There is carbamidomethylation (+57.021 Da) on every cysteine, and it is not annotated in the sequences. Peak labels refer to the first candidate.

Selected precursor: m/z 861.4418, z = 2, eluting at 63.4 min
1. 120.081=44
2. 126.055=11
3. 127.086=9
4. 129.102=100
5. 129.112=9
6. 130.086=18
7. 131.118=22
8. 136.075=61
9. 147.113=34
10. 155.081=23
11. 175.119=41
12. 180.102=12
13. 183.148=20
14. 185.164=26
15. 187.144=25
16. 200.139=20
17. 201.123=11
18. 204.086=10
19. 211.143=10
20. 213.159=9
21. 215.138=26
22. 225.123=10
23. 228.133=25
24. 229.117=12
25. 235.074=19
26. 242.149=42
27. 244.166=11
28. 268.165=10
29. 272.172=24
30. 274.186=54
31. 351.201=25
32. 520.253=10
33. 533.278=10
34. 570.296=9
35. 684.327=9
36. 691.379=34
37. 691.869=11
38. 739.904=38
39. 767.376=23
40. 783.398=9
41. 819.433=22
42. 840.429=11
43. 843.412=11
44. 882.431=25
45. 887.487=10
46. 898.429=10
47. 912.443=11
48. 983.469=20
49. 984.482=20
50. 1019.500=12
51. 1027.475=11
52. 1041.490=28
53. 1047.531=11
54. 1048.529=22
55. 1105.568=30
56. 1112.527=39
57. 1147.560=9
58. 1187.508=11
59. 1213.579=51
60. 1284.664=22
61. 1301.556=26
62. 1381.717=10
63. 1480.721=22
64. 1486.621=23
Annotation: 147.113 [y1 +K] | 570.296 [y4 +YM[+15.9949]L] | 684.327 [y5 +N] | 783.398 [y6 +V] | 912.443 [y7 +E] | 1041.490 [y8 +E] | 1112.527 [y9 +A] | 1213.579 [y10 +T] | 1480.721 [y13 +GPI] | 242.149 [b2 +LQ] | 129.102 [y1-H2O] | 130.086 [y1-NH3] | 1048.529 [y9-CH4SO] | 225.123 [b2-NH3] | 268.165 [int GPI] | 136.075 [immonium Y]
Top candidate: LQGPITAEEVNYM[+15.9949]LK
P(correct): 99%
PTMs: oxidation on M13
Calculated mass: 1720.8706 Da
Error: -0.9 ppm
Share of listed intensity explained: 34%
Backbone bonds with an ion: 9 of 14
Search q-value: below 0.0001
Protein match: Glycerol-3-phosphate dehydrogenase [NAD(+)] (A0A7M7H7T6)
Location: 298-312
Precursor neutral mass: 1720.869 Da
Order taken from the database: L1-Q2, G3-I5, Y12-L14

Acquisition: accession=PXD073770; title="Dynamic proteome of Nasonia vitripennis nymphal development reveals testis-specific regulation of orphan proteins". Sampled organism(s): Nasonia vitripennis. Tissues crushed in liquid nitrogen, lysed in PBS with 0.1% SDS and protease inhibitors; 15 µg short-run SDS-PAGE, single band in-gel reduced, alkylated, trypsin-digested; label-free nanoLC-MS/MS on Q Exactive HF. Digest: trypsin. The measurements were made on Q Exactive HF.